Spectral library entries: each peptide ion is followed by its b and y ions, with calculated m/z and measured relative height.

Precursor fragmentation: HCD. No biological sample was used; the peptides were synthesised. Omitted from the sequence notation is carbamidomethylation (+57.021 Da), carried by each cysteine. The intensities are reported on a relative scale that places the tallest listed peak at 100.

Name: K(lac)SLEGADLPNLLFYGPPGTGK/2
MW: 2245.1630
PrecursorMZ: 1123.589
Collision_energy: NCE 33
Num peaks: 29
147.113 3 y1
204.134 5 y2
288.155 23 b2
305.182 4 y3
362.203 4 y4
401.239 31 b3
459.256 22 y5
530.282 9 b4
556.309 100 y6
587.304 2 b5
613.330 86 y7
658.341 4 b6
773.368 9 b7
776.394 41 y8
886.452 4 b8
894.464 1 b16²⁺
923.462 36 y9
923.473 36 y18²⁺
1036.546 15 y10
1097.547 1 b10
1149.630 6 y11
1210.631 2 b11
1263.673 4 y12
1360.726 49 y13
1473.810 7 y14
1588.837 6 y15
1659.874 2 y16
1716.896 6 y17
1845.938 2 y18

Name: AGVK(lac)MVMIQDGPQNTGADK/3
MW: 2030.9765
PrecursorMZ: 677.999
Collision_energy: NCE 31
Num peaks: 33
129.066 3 b2
147.113 69 y1
228.134 14 b3
262.140 60 y2
333.177 5 y3
390.198 41 y4
395.204 3 b7²⁺
415.704 32 y8²⁺
428.250 40 b4
444.215 17 y9²⁺
451.746 6 b8²⁺
491.246 44 y5
501.728 4 y10²⁺
559.291 55 b5
565.757 3 y11²⁺
573.288 3 b10²⁺
601.799 4 b11²⁺
605.289 48 y6
622.299 19 y12²⁺
658.359 100 b6
714.355 13 b13²⁺
733.348 10 y7
737.354 14 y14²⁺
771.376 11 b14²⁺
789.400 65 b7
830.400 52 y8
885.929 1 b17²⁺
887.422 62 y9
902.484 16 b8
1002.449 82 y10
1130.507 13 y11
1202.591 1 b11
1243.591 3 y12

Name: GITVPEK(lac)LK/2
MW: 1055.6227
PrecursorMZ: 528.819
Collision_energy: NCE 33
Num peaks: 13
147.113 5 y1
171.113 16 b2
260.197 3 y2
272.160 20 b3
343.708 16 y5²⁺
371.229 1 b4
393.242 1 y6²⁺
399.224 3 b7²⁺
460.313 11 y3
589.356 4 y4
686.408 100 y5
785.477 9 y6
886.524 16 y7

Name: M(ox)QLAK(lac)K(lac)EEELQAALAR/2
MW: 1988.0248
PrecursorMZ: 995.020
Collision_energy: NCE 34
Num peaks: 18
175.119 61 y1
246.156 15 y2
276.101 86 b2
359.240 19 y3
389.185 90 b3
430.277 18 y4
460.222 23 b4
501.314 32 y5
629.373 20 y6
660.339 17 b5
742.457 23 y7
871.500 25 y8
1000.542 48 y9
1129.585 91 y10
1329.701 100 y11
1529.817 63 y12
1600.854 77 y13
1713.938 23 y14

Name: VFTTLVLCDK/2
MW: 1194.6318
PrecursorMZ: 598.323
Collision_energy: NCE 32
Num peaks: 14
147.113 37 y1
247.144 81 b2
262.140 19 y2
317.665 1 y5²⁺
348.192 6 b3
374.207 10 y6²⁺
422.170 63 y3
535.254 55 y4
634.323 60 y5
661.392 1 b6
747.407 27 y6
848.455 48 y7
949.502 100 y8
1096.571 6 y9

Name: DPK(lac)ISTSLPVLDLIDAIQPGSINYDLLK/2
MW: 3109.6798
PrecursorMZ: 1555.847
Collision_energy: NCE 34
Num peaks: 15
413.203 100 b3
488.308 3 y4
526.287 43 b4
613.319 16 b5
765.414 11 y6
801.399 11 b7
914.483 7 b8
1022.552 7 y9
1110.604 29 b10
1119.604 88 y10
1223.688 9 b11
1247.663 8 y11
1360.747 5 y12
1431.784 8 y13
1750.947 12 b16

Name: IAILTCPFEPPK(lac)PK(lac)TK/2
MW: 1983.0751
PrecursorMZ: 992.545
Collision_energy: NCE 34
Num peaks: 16
147.113 5 y1
185.128 22 b2
248.160 3 y2
298.213 21 b3
411.297 2 b4
448.277 4 y3
512.344 1 b5
545.329 54 y4
736.876 2 y11²⁺
745.445 4 y5
768.910 2 b13²⁺
842.498 8 y6
939.551 100 y7
1068.594 4 y8
1215.662 2 y9
1312.715 25 y10

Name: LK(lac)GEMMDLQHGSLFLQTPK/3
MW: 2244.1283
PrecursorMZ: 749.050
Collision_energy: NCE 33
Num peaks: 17
147.113 33 y1
244.166 100 y2
314.207 9 b2
345.213 35 y3
473.272 10 y4
564.314 16 y10²⁺
586.356 13 y5
628.343 5 y11²⁺
684.885 8 y12²⁺
733.424 13 y6
742.399 8 y13²⁺
846.508 8 y7
933.540 8 y8
950.968 76 b16²⁺
990.562 41 y9
1127.621 28 y10
1368.763 4 y12

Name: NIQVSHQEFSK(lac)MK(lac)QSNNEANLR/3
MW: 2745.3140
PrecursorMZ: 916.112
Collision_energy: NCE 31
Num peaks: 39
175.119 13 y1
228.134 8 b2
288.203 7 y2
356.193 11 b3
358.688 1 y6²⁺
402.246 8 y3
455.261 1 b4
468.730 1 b8²⁺
473.283 16 y4
523.255 2 y9²⁺
542.265 1 b9²⁺
585.781 1 b10²⁺
602.326 3 y5
623.313 8 y10²⁺
679.352 1 b6
685.839 5 b11²⁺
716.369 12 y6
751.359 1 b12²⁺
807.411 2 b7
830.411 17 y7
832.407 2 y13²⁺
915.446 1 b14²⁺
917.444 100 y8
936.453 7 b8
1015.984 1 b16²⁺
1034.492 1 y16²⁺
1045.502 30 y9
1083.522 10 b9
1103.021 1 y17²⁺
1146.537 1 y18²⁺
1170.554 9 b10
1230.066 1 b20²⁺
1245.618 15 y10
1260.101 1 y20²⁺
1370.670 7 b11
1376.659 8 y11
1501.710 9 b12
1663.807 1 y13
1701.827 1 b13

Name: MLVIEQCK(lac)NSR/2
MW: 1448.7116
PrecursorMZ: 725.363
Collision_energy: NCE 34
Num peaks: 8
175.119 69 y1
245.132 100 b2
262.151 8 y2
344.200 38 b3
376.194 12 y3
457.284 2 b4
576.310 10 y4
1074.532 17 b8

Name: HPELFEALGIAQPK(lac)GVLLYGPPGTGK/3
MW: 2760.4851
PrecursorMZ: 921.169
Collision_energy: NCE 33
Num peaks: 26
147.113 26 y1
181.605 44 y4²⁺
204.134 18 y2
235.119 14 b2
459.256 14 y5
469.243 9 b8²⁺
497.753 12 b9²⁺
554.295 7 b10²⁺
556.309 74 y6
613.330 70 y7
624.314 7 b5
702.370 8 b13²⁺
728.414 27 y14²⁺
753.357 19 b6
776.394 44 y8
824.394 34 b7
889.478 30 y9
937.478 27 b8
994.499 100 b9
1002.562 23 y10
1107.583 25 b10
1158.652 25 y12
1178.620 23 b11
1306.679 28 b12
1358.768 13 y13
1455.821 50 y14

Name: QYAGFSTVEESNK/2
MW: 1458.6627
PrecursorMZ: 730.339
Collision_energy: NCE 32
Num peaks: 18
147.113 48 y1
261.156 28 y2
292.129 69 b2
348.188 56 y3
363.166 40 b3
403.698 3 y7²⁺
420.188 5 b4
447.214 8 y8²⁺
477.230 39 y4
606.273 41 y5
654.288 1 b6
705.341 41 y6
806.389 45 y7
893.421 100 y8
1040.490 11 y9
1097.511 55 y10
1168.548 66 y11
1331.611 13 y12

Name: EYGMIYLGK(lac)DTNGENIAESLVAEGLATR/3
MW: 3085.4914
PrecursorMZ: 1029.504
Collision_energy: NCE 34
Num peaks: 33
175.119 19 y1
276.167 14 y2
293.113 5 b2
347.204 20 y3
350.135 25 b3
460.288 8 y4
481.175 20 b4
517.309 61 y5
594.259 17 b5
646.352 41 y6
717.389 92 y7
729.334 7 b12²⁺
757.323 15 b6
757.845 1 b13²⁺
816.457 100 y8
870.407 11 b7
927.428 4 b8
929.541 26 y9
935.930 5 b16²⁺
971.449 1 b17²⁺
1016.573 54 y10
1127.544 6 b9
1145.616 44 y11
1216.653 69 y12
1242.571 4 b10
1329.737 8 y13
1343.619 3 b11
1443.780 8 y14
1457.662 2 b12
1514.683 1 b13
1629.844 3 y16
1643.726 2 b14
1757.769 3 b15

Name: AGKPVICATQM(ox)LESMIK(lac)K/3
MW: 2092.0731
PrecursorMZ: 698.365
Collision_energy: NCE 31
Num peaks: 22
129.066 4 b2
147.113 56 y1
257.161 35 b3
347.229 92 y2
354.214 8 b4
404.218 69 y6²⁺
453.282 34 b5
460.313 54 y3
460.760 2 y7²⁺
534.277 10 y8²⁺
566.366 64 b6
591.353 7 y4
598.307 13 y9²⁺
678.385 100 y5
684.349 7 y11²⁺
807.428 87 y6
920.512 71 y7
973.991 6 b17²⁺
1026.540 1 b10
1067.547 32 y8
1195.606 10 y9
1739.874 2 y14